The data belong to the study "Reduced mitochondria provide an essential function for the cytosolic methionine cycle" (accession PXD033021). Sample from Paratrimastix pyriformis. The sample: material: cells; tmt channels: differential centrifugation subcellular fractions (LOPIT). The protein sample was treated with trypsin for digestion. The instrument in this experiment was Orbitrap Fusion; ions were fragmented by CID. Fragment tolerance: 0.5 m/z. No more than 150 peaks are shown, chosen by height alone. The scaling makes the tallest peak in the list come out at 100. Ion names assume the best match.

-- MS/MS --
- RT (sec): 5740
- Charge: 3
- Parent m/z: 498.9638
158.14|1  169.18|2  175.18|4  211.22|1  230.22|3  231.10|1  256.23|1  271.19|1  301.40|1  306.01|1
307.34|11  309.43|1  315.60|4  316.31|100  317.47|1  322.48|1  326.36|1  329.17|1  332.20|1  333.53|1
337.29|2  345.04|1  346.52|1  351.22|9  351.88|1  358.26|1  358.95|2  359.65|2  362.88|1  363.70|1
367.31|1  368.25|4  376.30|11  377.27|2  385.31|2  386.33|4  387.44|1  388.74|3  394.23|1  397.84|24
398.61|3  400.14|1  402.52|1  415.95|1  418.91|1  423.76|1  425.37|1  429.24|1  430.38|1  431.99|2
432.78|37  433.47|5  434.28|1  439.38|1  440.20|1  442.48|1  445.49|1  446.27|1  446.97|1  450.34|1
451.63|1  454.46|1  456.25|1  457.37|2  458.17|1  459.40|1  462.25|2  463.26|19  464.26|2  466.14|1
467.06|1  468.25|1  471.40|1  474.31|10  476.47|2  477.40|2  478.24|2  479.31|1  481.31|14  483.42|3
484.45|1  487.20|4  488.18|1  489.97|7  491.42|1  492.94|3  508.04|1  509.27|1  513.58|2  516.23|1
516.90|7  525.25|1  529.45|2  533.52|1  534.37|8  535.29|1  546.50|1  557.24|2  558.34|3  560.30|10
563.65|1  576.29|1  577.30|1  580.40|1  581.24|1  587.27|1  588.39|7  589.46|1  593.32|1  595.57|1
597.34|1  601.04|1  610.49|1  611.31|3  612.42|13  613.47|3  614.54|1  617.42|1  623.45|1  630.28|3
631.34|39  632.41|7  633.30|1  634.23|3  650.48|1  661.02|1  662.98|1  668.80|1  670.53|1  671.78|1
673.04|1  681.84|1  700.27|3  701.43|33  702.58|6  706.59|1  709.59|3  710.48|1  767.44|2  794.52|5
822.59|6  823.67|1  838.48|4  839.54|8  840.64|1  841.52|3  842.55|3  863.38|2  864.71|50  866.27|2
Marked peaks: 376.30 y_1 +K(+229.16), 463.26 y_2 +S, 534.37 y_3 +A, 631.34 y_4 +P, 316.31 y_4++, 794.52 y_5 +Y, 397.84 y_5++, 588.39 b_3 +(+229.16)-VQM, 701.43 b_4 +I, 351.22 b_4++, 864.71 b_5 +Y, 432.78 b_5++, 481.31 b_6++ +P, 516.90 b_7++ +A, 307.34 y_4-H2O++, 560.30 b_8++ or a_3, 377.27 y_1 13C, 464.26 y_2 13C, 535.29 y_3 13C, 589.46 b_3 13C, 632.41 y_4 13C, 702.58 b_4 13C
Peptide call: (+229.16)-VQMIYPASK(+229.16)
Estimated probability: 0.99
PTMs: a TMT 6/10/11-plex tag on the N-terminus and a TMT 6/10/11-plex tag on K9
Elemental formula: C63[13C]8H117N13[15N]2O17S
Calculated mass: 1493.8682 Da
Precursor error: +0.9 ppm
Bonds covered: 6 of 8
Organism: Paratrimastix pyriformis